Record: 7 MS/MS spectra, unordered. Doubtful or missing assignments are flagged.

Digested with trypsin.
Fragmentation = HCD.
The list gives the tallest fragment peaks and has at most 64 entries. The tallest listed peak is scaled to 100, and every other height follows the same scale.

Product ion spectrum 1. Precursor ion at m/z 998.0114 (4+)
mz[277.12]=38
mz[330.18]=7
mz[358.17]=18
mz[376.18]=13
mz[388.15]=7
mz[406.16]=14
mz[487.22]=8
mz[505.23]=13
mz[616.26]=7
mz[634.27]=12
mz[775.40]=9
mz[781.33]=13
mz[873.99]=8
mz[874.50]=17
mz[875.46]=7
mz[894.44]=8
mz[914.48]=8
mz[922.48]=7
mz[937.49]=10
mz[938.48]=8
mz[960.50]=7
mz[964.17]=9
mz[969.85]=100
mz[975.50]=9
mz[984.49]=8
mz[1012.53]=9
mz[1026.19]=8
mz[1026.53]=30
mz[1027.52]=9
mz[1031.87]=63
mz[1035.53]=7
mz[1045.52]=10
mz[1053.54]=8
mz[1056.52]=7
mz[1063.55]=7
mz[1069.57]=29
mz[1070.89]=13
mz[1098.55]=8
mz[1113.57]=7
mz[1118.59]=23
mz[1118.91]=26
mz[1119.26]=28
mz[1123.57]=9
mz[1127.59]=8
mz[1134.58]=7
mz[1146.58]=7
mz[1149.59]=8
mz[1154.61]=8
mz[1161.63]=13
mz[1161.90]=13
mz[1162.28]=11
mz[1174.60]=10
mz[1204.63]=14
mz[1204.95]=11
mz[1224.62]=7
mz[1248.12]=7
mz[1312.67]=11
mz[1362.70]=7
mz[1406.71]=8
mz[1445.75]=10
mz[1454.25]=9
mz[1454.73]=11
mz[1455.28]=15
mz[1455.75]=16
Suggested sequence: EFVEEFIWPAVQSSALYEDRYLLGTSLARPC(cam)IAR via the M+2 peak, probability 90%
Molecular formula: C182H276N46O53S
Matched intensity: 52%
Observed mass: 3988.016 Da (M+2 peak)
Explained peaks:
mz,ion
277.12,b_2
376.18,b_3
388.15,internal EEF-H2O
406.16,internal EEF
487.22,b_4-H2O
505.23,b_4
616.26,b_5-H2O
634.27,b_5
781.33,b_6
873.99,y_15²⁺
874.50,y_15²⁺ isotope
894.44,b_7
937.49,y_25³⁺
969.85,y_26³⁺
1026.53,y_9-NH3
1031.87,y_27³⁺
1069.57,y_28³⁺
1118.59,y_29³⁺
1127.59,y_10-NH3
1204.63,y_31³⁺
1248.12,y_22-NH3²⁺
1445.75,y_26-NH3²⁺
1454.25,y_26²⁺

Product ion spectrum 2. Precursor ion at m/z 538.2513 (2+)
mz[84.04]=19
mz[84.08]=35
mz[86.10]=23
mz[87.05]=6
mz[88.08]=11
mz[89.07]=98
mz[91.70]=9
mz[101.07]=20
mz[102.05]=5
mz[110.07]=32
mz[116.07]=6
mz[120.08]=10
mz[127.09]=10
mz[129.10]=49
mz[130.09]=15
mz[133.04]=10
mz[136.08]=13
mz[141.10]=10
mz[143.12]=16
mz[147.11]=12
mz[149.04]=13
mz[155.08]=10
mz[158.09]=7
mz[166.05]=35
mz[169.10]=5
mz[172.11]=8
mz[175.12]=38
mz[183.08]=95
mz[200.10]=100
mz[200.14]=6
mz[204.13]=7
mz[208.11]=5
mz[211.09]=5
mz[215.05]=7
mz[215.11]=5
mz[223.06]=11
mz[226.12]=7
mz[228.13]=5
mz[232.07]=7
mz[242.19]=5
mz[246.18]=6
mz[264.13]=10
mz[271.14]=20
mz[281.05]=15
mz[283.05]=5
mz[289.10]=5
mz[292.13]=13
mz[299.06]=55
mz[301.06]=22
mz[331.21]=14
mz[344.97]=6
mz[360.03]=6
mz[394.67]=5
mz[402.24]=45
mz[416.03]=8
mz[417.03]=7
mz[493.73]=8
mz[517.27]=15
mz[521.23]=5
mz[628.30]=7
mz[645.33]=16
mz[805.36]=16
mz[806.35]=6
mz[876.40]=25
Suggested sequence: AQAC(cam)QDAGVR, probability 99%
Molecular formula: C41H70N16O16S
Matched intensity: 42%
Observed mass: 1074.488 Da
Explained peaks:
mz,ion
84.04,imm Q-NH3
101.07,imm Q
133.04,imm C(cam)
158.09,y_1-NH3
172.11,a_2
175.12,y_1
183.08,b_2-NH3
200.10,b_2
228.13,internal AGV
271.14,b_3
331.21,y_3
394.67,y_7-NH3²⁺
402.24,y_4
493.73,y_9-H2O²⁺
517.27,y_5
628.30,y_6-NH3
645.33,y_6
805.36,y_7
876.40,y_8

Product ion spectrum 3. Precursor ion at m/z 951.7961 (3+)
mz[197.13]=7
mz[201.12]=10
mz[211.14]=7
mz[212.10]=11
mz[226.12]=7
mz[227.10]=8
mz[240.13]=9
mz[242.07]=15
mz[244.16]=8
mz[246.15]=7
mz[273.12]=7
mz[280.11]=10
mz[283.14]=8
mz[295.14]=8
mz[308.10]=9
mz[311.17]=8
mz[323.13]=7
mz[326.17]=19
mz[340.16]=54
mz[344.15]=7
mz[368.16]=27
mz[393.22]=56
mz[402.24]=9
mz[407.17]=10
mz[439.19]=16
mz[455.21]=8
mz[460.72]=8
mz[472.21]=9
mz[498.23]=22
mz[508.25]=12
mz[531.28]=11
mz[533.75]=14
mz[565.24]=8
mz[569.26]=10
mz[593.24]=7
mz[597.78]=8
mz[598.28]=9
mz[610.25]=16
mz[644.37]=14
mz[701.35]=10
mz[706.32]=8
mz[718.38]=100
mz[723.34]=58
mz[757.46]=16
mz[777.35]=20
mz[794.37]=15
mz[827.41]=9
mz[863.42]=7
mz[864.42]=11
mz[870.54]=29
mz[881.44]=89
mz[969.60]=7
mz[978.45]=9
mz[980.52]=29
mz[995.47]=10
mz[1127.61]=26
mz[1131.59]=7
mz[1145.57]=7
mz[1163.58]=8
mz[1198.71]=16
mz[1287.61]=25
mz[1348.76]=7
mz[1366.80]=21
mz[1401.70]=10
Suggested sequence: (cam)-YFAGNLASGGAAGATSLC(cam)FVYPLDFAR, probability 70%
Observed mass: 2852.366 Da
Explained peaks:
mz,ion
201.12,internal SL
211.14,internal PL
246.15,y_2
273.12,internal ASGG
280.11,internal C(cam)F-CO
308.10,internal C(cam)F
311.17,y_5²⁺
326.17,internal PLD
340.16,a_2
368.16,b_2
393.22,y_3
407.17,internal C(cam)FV
439.19,b_3
508.25,y_4
610.25,b_5
701.35,y_6-NH3
706.32,b_6-NH3
718.38,y_6
723.34,b_6
777.35,b_7-NH3
794.37,b_7
864.42,y_7-NH3
881.44,y_7
978.45,y_19-NH3²⁺
980.52,y_8
1287.61,y_10

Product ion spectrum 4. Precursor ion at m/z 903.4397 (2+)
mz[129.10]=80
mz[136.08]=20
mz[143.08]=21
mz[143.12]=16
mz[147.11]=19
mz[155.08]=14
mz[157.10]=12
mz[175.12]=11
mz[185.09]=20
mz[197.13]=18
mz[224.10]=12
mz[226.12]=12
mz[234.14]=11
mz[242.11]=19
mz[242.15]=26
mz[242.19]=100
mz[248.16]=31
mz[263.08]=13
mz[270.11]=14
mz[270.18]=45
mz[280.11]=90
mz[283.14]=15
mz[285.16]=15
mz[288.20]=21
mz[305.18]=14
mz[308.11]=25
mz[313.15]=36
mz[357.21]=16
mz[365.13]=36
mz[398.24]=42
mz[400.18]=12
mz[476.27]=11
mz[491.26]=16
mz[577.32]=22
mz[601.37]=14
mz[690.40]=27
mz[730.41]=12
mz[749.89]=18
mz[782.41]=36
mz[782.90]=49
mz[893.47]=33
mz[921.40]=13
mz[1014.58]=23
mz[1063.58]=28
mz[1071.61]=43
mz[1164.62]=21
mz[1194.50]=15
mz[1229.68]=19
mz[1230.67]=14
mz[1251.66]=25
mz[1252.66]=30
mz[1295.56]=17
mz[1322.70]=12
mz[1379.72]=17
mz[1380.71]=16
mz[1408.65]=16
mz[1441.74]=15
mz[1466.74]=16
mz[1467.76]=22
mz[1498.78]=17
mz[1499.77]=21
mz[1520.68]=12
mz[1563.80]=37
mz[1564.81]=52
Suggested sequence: C(cam)FGPDGTGPNILTDITK, probability 99%
Molecular formula: C78H124N20O27S
Matched intensity: 35%
Observed mass: 1804.865 Da
Explained peaks:
mz,ion
129.10,y_1-H2O
147.11,y_1
248.16,y_2
270.11,internal GPD
280.11,a_2
308.11,b_2
313.15,internal GTGP
365.13,b_3
476.27,y_4
577.32,y_5
690.40,y_6
749.89,y_15²⁺
1014.58,y_9
1071.61,y_10
1229.68,y_12
1441.74,y_14
1498.78,y_15
1499.77,y_15 isotope

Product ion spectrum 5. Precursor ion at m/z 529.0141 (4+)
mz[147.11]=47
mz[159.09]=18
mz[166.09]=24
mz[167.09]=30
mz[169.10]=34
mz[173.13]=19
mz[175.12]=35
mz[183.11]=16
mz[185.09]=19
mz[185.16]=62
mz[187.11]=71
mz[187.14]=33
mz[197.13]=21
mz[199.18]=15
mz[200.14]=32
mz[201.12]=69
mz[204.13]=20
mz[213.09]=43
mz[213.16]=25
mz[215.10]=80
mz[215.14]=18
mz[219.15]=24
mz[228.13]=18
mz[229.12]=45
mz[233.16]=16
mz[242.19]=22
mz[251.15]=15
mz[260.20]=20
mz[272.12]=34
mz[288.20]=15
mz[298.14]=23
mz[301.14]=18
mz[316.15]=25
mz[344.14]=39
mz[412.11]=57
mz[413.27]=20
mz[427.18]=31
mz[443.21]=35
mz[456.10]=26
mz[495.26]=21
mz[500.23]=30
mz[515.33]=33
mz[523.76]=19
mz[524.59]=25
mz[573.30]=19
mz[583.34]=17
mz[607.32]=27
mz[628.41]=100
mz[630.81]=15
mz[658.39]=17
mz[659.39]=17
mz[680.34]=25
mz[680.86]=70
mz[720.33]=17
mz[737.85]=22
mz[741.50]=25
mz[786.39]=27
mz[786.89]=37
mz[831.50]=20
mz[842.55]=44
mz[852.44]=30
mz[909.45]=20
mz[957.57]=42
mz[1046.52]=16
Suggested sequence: VDIDVPDVDVH(cam)GPDWHLK, probability 40% / VDIDVPDVDVHGPD(cam)WHLK, probability 25% / VDIDVPDVDVHGPDWH(cam)LK, probability 10%
The doubt is over which residue is modified.
Observed mass: 2112.027 Da
Explained peaks (best match):
mz,ion
147.11,y_1
159.09,imm W
187.11,a_2
215.10,b_2
242.19,y_2-H2O
260.20,y_2
344.14,internal DID
427.18,internal DVPD
443.21,b_4
523.76,y_8²⁺
524.59,y_13³⁺
573.30,y_9²⁺
583.34,y_4
630.81,y_10²⁺
680.34,y_11²⁺
720.33,internal PDVDVH(cam)
737.85,y_12²⁺
786.39,y_13²⁺
786.89,y_13²⁺ isotope
852.44,y_7
1046.52,y_8

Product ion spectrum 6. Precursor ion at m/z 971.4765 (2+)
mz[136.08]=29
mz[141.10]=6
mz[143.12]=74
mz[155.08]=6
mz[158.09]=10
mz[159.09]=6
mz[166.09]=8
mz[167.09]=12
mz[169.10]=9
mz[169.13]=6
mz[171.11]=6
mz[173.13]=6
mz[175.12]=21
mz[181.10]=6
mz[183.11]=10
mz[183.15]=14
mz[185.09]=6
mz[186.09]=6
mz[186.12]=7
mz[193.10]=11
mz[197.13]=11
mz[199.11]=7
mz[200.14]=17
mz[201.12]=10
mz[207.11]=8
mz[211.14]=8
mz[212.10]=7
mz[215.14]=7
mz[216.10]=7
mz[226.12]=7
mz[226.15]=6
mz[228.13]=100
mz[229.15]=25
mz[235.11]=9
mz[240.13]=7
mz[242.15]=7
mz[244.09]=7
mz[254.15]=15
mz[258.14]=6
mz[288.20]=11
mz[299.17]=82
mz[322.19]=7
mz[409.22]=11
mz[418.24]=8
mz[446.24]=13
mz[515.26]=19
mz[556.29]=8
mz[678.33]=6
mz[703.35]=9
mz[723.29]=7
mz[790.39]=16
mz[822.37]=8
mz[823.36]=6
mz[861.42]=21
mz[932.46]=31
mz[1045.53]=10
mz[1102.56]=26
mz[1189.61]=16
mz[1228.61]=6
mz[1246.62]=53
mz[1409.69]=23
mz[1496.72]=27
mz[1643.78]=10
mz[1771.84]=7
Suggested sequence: (cam)-IGAFSYGSGLAASFFSFR, probability 90%
Molecular formula: C92H128N22O25
Matched intensity: 73%
Observed mass: 1940.938 Da
Explained peaks:
mz,ion
136.08,imm Y
143.12,a_1
158.09,y_1-NH3
171.11,b_1
175.12,y_1
200.14,a_2
207.11,internal FS-CO
228.13,b_2
235.11,internal FS
240.13,internal SGL-H2O
242.15,internal GLA
258.14,internal SGL
299.17,b_3
322.19,y_2
409.22,y_3
418.24,a_4
446.24,b_4
515.26,b_5-H2O
556.29,y_4
678.33,b_6-H2O
703.35,y_5
790.39,y_6
822.37,b_8-H2O
861.42,y_7
932.46,y_8
1045.53,y_9
1102.56,y_10
1189.61,y_11
1228.61,y_12-H2O
1246.62,y_12
1409.69,y_13
1496.72,y_14
1643.78,y_15
1771.84,y_17

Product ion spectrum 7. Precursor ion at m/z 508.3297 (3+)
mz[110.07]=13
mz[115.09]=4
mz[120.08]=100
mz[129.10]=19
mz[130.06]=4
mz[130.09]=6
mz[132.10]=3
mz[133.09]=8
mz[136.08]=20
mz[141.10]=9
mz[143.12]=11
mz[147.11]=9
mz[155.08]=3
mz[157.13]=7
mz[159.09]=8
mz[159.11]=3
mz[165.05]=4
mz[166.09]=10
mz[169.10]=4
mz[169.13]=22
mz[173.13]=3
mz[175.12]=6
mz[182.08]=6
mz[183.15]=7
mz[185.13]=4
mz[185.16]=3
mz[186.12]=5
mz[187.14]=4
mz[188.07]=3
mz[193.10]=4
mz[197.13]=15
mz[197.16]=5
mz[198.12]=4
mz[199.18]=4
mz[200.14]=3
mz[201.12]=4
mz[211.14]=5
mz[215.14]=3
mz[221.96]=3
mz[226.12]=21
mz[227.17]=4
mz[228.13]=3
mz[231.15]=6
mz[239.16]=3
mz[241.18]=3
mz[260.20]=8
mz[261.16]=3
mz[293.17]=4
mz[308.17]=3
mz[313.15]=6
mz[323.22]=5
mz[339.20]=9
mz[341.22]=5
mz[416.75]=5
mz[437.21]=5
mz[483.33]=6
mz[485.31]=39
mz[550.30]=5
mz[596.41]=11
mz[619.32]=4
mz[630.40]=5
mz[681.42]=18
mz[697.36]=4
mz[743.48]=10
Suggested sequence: (cam)-KAIIIFVPVPQLK, probability 60%
Observed mass: 1521.967 Da
Explained peaks:
mz,ion
120.08,b_2-H2O²⁺
129.10,y_1-H2O
130.09,y_1-NH3
147.11,y_1
186.12,b_1
260.20,y_2
339.20,internal PQL
341.22,y_6²⁺
483.33,b_4
485.31,y_4
596.41,b_5
681.42,y_6
743.48,b_6